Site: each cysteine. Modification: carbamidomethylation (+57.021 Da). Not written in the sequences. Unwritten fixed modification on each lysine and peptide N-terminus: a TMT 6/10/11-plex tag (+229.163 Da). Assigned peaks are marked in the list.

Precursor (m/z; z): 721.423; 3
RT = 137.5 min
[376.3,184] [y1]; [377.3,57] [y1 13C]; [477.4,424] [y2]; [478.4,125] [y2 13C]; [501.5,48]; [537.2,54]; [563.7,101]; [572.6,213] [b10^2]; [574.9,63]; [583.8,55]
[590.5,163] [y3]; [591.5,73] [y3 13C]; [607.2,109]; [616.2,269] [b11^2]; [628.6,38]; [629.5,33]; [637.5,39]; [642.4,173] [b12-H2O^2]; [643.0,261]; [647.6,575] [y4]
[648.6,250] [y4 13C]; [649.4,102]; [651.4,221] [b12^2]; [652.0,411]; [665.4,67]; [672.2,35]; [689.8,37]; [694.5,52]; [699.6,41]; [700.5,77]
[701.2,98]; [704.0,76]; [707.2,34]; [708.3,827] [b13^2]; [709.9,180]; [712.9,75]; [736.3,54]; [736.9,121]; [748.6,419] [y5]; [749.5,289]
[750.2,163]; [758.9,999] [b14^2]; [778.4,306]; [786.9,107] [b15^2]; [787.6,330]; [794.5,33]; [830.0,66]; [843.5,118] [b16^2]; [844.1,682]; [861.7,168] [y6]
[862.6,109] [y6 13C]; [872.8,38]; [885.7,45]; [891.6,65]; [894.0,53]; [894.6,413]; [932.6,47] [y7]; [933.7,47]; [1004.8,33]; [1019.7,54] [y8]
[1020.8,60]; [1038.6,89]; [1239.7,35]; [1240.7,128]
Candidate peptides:
1) RDAAAALSSASALTGLTK (secure, 99%)
Formula: C87[13C]8H166N24[15N]2O30 | Intensity explained: 52% | Backbone bonds with an ion: 8 of 17 | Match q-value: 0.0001 | Organism: Homo sapiens | Neutral mass: 2161.247 Da | Residues whose order the peaks leave open: R1-A10

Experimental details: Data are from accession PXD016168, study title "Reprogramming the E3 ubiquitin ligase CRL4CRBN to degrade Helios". Sample: Homo sapiens. Sample details: run type: fraction series; strain: Jurkat; material: cells; health: T-cell acute lymphoblastic leukemia cell line; time: 4 hours; tmt channels: vehicle (DMSO) x3, ALV1 1 µM, ALV2 1 µM; fraction: 19. Proteins were proteolysed with trypsin. The peptide ions were fragmented by CID; the mass spectrometer was Orbitrap Fusion Lumos. Low-resolution MS/MS; allow 0.5 m/z on fragment masses.